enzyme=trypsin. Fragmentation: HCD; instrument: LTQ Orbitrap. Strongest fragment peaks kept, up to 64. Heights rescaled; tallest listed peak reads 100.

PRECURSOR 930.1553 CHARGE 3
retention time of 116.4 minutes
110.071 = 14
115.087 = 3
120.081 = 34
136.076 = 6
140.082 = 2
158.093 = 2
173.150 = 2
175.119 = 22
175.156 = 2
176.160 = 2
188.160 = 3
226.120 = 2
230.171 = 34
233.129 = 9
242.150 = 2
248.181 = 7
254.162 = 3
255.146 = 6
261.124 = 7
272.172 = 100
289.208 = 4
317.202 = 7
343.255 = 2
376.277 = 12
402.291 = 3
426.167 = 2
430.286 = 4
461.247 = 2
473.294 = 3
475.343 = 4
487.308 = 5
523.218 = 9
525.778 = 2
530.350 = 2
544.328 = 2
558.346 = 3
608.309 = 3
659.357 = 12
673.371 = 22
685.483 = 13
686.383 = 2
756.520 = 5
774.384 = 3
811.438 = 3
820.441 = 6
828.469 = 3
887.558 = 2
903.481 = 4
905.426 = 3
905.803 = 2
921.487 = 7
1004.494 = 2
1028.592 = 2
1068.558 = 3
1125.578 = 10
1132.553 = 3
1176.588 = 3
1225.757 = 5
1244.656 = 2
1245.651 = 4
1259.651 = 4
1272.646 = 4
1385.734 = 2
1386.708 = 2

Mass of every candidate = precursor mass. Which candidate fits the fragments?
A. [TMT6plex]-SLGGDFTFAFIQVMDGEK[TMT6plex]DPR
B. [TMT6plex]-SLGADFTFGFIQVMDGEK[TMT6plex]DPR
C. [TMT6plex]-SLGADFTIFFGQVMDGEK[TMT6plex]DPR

Answer: B

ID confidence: 99%
Explained peaks:
120.081,Imm-F
158.093,y1-NH3
175.119,y1
230.171,whole tag
242.150,internal-IQ
254.162,y2-H2O
255.146,y2-NH3
272.172,y2
289.208,a1
317.202,b1
402.291,a2
430.286,b2
473.294,internal-K[TMT6plex]D
487.308,b3
530.350,a4
544.328,internal-GEK[TMT6plex]
558.346,b4
659.357,internal-DGEK[TMT6plex]
673.371,b5
820.441,b6
903.481,b7-H2O
921.487,b7
1068.558,b8
1125.578,b9
1176.588,y8
1244.656,a10
1272.646,b10
1385.734,b11